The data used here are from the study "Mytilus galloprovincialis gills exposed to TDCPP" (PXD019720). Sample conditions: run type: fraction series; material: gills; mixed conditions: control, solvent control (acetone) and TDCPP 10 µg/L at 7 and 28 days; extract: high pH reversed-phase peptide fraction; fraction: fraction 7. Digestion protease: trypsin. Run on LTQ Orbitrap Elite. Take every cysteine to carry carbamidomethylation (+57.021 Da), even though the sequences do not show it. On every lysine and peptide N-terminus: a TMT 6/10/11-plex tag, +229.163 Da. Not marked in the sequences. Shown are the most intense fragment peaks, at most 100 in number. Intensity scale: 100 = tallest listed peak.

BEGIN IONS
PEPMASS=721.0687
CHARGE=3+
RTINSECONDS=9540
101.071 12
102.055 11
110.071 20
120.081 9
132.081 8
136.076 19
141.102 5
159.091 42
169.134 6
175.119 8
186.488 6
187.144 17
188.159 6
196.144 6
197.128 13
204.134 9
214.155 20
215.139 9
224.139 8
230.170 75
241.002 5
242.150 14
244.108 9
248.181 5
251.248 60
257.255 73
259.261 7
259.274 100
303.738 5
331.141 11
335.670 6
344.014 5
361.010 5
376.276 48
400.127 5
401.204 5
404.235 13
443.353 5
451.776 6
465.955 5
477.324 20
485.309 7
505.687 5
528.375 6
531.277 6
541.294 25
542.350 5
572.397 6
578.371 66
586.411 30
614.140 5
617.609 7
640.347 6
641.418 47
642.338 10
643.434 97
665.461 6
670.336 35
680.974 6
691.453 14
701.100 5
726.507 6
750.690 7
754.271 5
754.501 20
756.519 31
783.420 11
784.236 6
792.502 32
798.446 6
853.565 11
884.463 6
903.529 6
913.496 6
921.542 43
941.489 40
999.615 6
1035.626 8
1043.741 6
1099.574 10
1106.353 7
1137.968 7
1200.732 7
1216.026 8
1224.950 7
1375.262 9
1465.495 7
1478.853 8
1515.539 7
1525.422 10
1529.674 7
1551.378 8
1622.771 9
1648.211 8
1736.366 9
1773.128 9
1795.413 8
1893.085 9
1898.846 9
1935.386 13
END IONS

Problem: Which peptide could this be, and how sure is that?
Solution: SSHELTGWIETITTK
Estimated probability: 0.99

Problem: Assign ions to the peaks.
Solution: imm. E 102.055 | imm. H 110.071 | imm. W 159.091 | intact tag 230.170 | b(4)++ 335.670 | y(1)+ 376.276 | internal-ELTG 401.204 | b(2)+ 404.235 | y(2)+ 477.324 | b(3)+ 541.294 | y(3)+ 578.371 | a(4)+ 642.338 | b(4)+ 670.336 | y(4)+ 691.453 | b(5)+ 783.420 | y(5)+ 792.502 | b(6)+ 884.463 | y(6)-H2O+ 903.529 | a(7)+ 913.496 | y(6)+ 921.542 | b(7)+ 941.489

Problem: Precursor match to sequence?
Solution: We calculate m/z 721.0684, so the error is +0.5 ppm.